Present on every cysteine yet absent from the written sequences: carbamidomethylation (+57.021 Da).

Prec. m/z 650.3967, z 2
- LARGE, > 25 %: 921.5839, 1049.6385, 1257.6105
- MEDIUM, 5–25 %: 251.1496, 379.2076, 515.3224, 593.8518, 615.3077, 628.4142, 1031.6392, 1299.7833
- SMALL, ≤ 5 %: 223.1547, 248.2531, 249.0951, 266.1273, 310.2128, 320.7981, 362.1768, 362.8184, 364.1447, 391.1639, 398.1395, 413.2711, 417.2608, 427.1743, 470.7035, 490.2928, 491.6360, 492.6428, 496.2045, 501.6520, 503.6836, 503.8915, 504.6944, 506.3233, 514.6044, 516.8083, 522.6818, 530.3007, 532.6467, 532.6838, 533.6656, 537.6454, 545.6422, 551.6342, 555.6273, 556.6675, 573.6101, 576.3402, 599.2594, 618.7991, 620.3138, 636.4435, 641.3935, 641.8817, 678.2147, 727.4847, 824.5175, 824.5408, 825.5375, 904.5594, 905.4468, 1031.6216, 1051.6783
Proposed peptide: LHQPPVIVLQR
P(correct): 99%
Mods: none | Molecular formula: C60H102N18O14 | Explained intensity: 62% | Bonds covered: 7 of 10 | Measured neutral mass: 1298.779 Da
Marked peaks: 515.3224: y4 | 628.4142: y5 | 727.4847: y6 | 824.5408: y7 | 921.5839: y8 | 1049.6385: y9 | 593.8518: y10^2 | 251.1496: b2 | 379.2076: b3 | 904.5594: y8-NH3 | 516.8083: y9-NH3^2 | 362.1768: b3-NH3 | 223.1547: a2 | 641.3935: precursor-H2O^2 | 641.8817: precursor-NH3^2 | 1299.7833: precursor | 310.2128: internal PVI

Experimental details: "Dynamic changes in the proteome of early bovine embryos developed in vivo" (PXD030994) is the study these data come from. Sample origin: Bos taurus. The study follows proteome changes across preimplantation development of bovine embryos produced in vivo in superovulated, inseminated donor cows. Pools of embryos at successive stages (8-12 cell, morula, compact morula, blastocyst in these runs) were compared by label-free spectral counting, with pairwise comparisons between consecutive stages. Enzyme: trypsin. For these measurements the instrument was timsTOF Pro.